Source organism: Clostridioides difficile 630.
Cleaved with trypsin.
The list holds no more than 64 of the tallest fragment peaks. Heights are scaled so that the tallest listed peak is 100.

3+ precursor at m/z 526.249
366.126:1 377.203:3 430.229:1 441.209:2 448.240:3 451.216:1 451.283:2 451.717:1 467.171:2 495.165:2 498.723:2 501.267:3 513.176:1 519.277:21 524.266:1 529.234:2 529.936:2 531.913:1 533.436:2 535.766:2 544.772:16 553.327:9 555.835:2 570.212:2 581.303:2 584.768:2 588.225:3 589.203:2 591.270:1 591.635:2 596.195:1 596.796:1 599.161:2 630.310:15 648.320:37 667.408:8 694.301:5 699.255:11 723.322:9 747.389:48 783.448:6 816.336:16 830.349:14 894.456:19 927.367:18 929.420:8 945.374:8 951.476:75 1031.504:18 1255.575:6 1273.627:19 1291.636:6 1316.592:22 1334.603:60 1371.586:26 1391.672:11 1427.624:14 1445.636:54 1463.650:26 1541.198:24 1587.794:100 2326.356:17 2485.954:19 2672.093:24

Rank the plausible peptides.
IEMDHGFVEAATEK
How sure: 0.99

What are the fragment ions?
951.476 (y9+); 1334.603 (y12+); 1445.636 (y13-H2O+); 747.389 (y7+); 648.320 (y6+); 1463.650 (y13+); 1316.592 (y12-H2O+); 519.277 (y5+); 894.456 (y8+); 544.772 (y10++); 630.310 (y6-H2O+); 830.349 (b7+); 723.322 (y13-H2O++); 929.420 (b8+); 448.240 (y4+); 501.267 (y5-H2O+); 377.203 (y3+); 535.766 (y10-H2O++); 513.176 (int(EMDH)); 430.229 (y4-H2O+)

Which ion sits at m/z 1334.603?
You are looking at y12+ at m/z 1334.603, which corresponds to the last 12 residues (MDHGFVEAATEK), charge 1+.

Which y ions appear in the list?
y3, y4, y5, y6, y7, y8, y9, y10, y12 and y13.

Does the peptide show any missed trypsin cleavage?
No.

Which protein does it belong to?
UDP-N-acetylglucosamine 1-carboxyvinyltransferase (murA, Q18CL1), residues 143 to 156.